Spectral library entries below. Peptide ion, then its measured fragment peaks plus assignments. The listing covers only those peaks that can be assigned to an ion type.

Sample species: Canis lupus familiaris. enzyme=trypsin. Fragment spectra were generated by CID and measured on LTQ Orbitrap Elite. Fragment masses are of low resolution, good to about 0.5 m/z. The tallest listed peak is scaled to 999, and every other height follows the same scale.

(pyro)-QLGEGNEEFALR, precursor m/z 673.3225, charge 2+
288.16 192 <y2>
359.22 62 <y3>
506.44 484 <y4>
532.82 119 <y9++>
561.53 334 <y10++>
582.36 172 <b6>
583.37 68 <b6 M+1>
618.02 140 <y11++>
635.52 259 <y5>
636.44 69 <y5 M+1>
664.16 999 <prec-H2O++>
711.43 291 <b7>
764.60 181 <y6>
840.33 235 <b8>
878.38 100 <y7>
879.47 70 <y7 M+1>
918.46 63 <y8-NH3>
935.49 243 <y8>
987.56 118 <b9>
1058.48 279 <b10>
1171.53 220 <b11>
1172.52 86 <b11 M+1>
Estimated confidence: 99%